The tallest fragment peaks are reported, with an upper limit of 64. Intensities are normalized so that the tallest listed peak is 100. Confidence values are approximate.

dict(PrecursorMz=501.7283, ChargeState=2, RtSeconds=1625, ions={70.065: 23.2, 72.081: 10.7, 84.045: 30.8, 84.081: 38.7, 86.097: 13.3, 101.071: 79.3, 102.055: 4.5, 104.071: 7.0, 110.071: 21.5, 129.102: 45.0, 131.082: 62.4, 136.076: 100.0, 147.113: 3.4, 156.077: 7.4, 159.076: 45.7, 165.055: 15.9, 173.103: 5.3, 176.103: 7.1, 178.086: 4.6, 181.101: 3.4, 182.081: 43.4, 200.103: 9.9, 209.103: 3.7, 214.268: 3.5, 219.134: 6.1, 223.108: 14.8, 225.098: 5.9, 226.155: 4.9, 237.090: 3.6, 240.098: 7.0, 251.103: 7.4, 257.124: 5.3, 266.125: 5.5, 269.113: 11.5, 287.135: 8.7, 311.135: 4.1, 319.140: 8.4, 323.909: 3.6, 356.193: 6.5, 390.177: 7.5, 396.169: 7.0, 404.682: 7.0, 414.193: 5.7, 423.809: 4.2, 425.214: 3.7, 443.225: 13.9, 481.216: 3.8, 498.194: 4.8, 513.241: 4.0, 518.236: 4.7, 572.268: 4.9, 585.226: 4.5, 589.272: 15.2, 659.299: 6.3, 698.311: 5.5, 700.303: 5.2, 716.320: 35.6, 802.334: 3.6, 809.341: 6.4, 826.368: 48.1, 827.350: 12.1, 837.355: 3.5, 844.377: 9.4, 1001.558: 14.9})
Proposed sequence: SAQGSESHSL, confident, 99%
Molecular formula: C39H63N13O18 | Source protein: HLA class I histocompatibility antigen, alpha chain E (HLA-E, P13747) | Location: 349-358 | Species: Homo sapiens | Measured neutral mass: 1001.442 Da | Order not fixed by the main ion series: S1-A2, S9-L10
Interpreted peaks: 101.071 immonium Q, 131.082 a2, 826.368 y8-H2O, 159.076 b2, 716.320 y7, 84.045 immonium E-H2O, 110.071 immonium H, 443.225 y4, 86.097 immonium L/I, 827.350 y8-NH3, 844.377 y8, 287.135 b3, 356.193 y3, 659.299 y6, 219.134 y2, 698.311 y7-H2O, 257.124 AQG internal, 572.268 y5, 102.055 immonium E, 425.214 y4-H2O

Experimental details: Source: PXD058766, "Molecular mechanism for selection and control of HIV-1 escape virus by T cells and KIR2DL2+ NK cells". Organisms in this study: Homo sapiens and Human immunodeficiency virus 1. Sample details: strain: CD4.221-C*12:02; material: B lymphoblastoid cells; treatment: HIV-1 NL4-3 PolV472A infection; genotype: virus Pol V472A mutant; time: 3 days post infection; extract: HLA class I peptides (W6/32 immunoprecipitation); fraction: odd fraction pool. Undigested sample; no protease applied. MS used: Q Exactive HF.